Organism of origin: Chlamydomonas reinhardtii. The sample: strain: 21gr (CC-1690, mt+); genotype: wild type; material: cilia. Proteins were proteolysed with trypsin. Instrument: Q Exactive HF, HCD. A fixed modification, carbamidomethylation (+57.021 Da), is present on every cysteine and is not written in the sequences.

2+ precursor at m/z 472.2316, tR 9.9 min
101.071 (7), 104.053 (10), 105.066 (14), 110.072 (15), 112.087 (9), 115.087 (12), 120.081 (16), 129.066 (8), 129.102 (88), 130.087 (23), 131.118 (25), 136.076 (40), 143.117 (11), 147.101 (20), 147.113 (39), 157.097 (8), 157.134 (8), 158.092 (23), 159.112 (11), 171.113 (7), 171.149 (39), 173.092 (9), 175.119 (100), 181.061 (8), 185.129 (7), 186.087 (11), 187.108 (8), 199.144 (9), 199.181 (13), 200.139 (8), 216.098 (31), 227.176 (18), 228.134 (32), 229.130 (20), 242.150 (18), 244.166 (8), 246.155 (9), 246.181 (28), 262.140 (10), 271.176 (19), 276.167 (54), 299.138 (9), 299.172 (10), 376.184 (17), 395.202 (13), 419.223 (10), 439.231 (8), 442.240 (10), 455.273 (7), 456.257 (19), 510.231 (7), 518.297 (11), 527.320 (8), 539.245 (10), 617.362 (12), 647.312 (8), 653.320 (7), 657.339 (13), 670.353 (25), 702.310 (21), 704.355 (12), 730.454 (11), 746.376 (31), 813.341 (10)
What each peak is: {"y1 +K": 147.113, "y2 +D": 262.140, "y3 +N": 376.184, "y4 +Y": 539.245, "y5 +Y": 702.310, "b2 +LQ": 242.150, "y1-H2O": 129.102, "y1-NH3": 130.087, "y6-NH3": 813.341, "Q immonium": 101.071, "Y immonium": 136.076}
Peptide: LQYYNDK
Match probability: 99%
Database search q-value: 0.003
Residues whose order the peaks leave open: L1-Q2